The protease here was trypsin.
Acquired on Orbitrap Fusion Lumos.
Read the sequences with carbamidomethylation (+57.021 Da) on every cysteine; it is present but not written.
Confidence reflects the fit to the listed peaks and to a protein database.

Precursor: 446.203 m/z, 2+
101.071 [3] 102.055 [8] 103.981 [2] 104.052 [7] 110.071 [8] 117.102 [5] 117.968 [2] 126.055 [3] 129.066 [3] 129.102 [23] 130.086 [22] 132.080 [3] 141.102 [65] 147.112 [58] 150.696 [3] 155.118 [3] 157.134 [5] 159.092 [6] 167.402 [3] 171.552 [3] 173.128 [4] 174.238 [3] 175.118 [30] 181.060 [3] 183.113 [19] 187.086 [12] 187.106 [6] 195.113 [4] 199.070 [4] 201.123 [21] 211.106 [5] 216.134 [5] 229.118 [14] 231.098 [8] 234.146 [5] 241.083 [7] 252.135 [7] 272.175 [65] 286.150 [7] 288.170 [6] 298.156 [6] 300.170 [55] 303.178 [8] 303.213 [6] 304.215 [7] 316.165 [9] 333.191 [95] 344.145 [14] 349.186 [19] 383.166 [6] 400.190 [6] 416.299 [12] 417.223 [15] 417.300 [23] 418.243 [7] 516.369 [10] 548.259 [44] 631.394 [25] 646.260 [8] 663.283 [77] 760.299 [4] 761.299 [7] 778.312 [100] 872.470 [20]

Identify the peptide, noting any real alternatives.
LDDMNQR (confident)

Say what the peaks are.
- y1, 175.118
- y2, 303.178
- y3, 417.223
- y4, 548.259
- y5, 663.283
- y6, 778.312
- b2, 229.118
- b3, 344.145
- y2-NH3, 286.150
- y3-NH3, 400.190
- y5-NH3, 646.260
- y6-H2O, 760.299
- y6-NH3, 761.299
- b2-H2O, 211.106
- a2, 201.123
- imm(Q), 101.071
- imm(M), 104.052

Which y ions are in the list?
y1, y2, y3, y4, y5 and y6.